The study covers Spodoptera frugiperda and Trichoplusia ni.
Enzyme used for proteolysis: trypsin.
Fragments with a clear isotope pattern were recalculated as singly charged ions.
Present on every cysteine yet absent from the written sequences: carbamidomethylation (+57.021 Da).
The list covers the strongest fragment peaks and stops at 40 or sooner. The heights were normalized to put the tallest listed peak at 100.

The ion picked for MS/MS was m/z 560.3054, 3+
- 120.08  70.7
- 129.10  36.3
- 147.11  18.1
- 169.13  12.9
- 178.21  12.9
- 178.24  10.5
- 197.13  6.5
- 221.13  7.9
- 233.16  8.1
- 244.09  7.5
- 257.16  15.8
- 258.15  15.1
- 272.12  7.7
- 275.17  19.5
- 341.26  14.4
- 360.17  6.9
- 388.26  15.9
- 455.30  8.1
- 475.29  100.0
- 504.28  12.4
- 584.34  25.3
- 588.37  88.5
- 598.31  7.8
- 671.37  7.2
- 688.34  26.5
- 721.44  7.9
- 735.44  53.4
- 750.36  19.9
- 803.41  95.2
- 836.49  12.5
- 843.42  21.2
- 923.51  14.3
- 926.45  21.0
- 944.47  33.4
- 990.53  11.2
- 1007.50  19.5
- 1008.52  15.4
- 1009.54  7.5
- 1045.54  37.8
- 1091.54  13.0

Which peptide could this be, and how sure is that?
KLVNESN(+0.98)GTFLSLQK (95%)

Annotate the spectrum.
Imm-F (120.08) | y_1-H2O (129.10) | y_1 (147.11) | int NE (244.09) | y_2-H2O (257.16) | y_2-NH3 (258.15) | y_2 (275.17) | b_3 (341.26) | y_3 (388.26) | b_4 (455.30) | y_4 (475.29) | b_5 (584.34) | y_5 (588.37) | b_6 (671.37) | y_6 (735.44) | y_7 (836.49) | b_8 (843.42) | b_9-H2O (926.45) | b_9 (944.47) | y_9-H2O (990.53) | b_10 (1091.54)

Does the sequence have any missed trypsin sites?
Cleavage did not occur after K1; the total is 1.

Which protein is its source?
Nuclear pore complex protein Nup85 (LOC113492237, A0A7E5VAW0, Trichoplusia ni), residues 80 to 94.

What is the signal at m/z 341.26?
The identity of the m/z 341.26 peak is b_3: the first 3 residues (KLV), charge 1+.

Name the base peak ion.
That peak, m/z 475.29, is y_4: the last 4 residues (SLQK), charge 1+.